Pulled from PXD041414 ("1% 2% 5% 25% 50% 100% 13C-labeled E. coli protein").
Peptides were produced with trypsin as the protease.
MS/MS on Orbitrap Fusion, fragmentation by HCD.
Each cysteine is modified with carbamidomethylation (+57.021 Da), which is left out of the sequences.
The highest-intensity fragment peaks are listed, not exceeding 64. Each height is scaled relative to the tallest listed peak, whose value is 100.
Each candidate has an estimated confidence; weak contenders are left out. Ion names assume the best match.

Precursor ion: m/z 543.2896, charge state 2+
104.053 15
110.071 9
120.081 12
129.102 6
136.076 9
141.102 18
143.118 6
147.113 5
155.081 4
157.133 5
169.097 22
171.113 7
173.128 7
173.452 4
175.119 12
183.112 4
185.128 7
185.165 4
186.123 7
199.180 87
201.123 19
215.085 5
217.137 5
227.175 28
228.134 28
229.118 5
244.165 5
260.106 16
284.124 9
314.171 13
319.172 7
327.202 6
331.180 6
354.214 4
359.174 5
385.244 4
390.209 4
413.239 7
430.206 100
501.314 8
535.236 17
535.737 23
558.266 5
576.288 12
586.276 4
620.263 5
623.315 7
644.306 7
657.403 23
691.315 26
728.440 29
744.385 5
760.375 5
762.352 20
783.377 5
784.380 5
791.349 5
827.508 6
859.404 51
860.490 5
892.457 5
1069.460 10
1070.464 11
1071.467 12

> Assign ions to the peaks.
y1+ 175.119, y3+ 390.209, y4+ 576.288, y5+ 691.315, y6+ 762.352, y7+ 859.404, y7++ 430.206, b2+ 227.175, a2+ 199.180, int PA-CO 141.102, int PA 169.097, int PAD 284.124

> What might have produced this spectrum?
#1 LIPADWQSR	0.99
Probable co-eluting peptide: AGMVAGVIVNR [z=2] - b3+ 260.106, b4+ 359.174, y4+ 501.314, y6+ 657.403, y7+ 728.440, y8+ 827.508